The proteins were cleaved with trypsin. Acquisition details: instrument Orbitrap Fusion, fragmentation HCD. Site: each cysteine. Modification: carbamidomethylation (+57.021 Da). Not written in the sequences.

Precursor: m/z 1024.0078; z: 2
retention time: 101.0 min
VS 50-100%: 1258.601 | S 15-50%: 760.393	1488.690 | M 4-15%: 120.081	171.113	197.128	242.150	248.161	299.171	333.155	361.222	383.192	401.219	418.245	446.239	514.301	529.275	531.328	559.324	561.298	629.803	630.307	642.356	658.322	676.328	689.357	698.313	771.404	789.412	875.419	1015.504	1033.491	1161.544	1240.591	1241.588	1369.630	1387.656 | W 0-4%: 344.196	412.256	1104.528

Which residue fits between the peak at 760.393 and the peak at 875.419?
The match is aspartate (D): gap 115.026, residue mass 115.027.

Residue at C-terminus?
The residue is lysine (K).

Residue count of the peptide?
21 residues in total.

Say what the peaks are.
y2 248.16
y5 561.30
y6 689.36
y7 760.39
y8 875.42
y10 1033.49
y11 1104.53
y12 1161.54
y13 1258.60
y13 2+ 629.80
y14 1387.66
y15 1488.69
b2 171.11
b3 242.15
b5 446.24
b6 559.32
b8 789.41
y13-H2O 1240.59
y14-H2O 1369.63
b7-H2O 642.36
b8-H2O 771.40
a5 418.25
a6 531.33
internal GAFG 333.16
imm F 120.08
y13 2+ iso1 630.31

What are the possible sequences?
LGAFGLTEPGAGTDAQGQQTK
Assignment confidence: almost certain

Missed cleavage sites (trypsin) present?
No.

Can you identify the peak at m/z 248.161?
Peak at m/z 248.161, assigned y2: the last 2 residues (TK), charge 1+.